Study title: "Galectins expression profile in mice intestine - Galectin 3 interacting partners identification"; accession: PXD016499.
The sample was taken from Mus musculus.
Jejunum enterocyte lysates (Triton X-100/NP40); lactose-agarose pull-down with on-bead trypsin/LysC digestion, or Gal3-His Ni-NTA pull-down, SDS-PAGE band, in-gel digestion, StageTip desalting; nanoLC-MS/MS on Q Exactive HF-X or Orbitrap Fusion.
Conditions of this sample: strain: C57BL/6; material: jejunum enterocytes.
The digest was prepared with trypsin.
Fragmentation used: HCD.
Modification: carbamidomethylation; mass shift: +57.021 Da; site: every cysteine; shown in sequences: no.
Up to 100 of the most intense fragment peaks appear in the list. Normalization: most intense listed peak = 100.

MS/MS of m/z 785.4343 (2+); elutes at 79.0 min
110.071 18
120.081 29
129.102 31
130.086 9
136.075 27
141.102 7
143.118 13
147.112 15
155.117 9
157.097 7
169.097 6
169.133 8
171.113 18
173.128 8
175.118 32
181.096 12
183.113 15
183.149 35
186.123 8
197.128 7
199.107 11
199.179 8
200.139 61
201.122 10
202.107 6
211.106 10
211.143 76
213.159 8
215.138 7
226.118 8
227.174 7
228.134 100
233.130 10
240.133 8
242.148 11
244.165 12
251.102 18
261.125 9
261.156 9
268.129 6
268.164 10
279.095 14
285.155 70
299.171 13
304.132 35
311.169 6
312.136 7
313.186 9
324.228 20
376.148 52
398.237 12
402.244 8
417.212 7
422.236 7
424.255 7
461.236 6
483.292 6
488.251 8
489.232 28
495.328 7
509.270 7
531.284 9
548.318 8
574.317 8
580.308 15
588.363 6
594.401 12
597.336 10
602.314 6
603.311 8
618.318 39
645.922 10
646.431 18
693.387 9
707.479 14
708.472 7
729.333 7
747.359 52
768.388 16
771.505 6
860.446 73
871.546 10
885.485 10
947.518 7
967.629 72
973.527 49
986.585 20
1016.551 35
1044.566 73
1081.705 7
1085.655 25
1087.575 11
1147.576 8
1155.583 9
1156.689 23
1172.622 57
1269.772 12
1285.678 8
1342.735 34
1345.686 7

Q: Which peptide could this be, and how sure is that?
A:
1. NLGLQALLESEQVR, very high, 99%

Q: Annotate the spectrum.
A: y1 at 175.118; y3 at 402.244; y4 at 531.284; y5 at 618.318; y6 at 747.359; y7 at 860.446; y8 at 973.527; y9 at 1044.566; y10 at 1172.622; y12 at 1342.735; b2 at 228.134; b3 at 285.155; b4 at 398.237; b6 at 597.336; b2-17 at 211.106; b3-17 at 268.129; b5-17 at 509.270; b6-17 at 580.308; b7-17 at 693.387; a2 at 200.139; int(GLQ) at 299.171; int(LQA) at 313.186
Probably mixed in: DYPLIPVGKLVLNK, charge 2, m/z 784.97; its peaks: y1 at 147.112; y2 at 261.156; b2 at 279.095; b3 at 376.148; b4 at 489.232; b5 at 602.314; y7 at 771.505; y9 at 967.629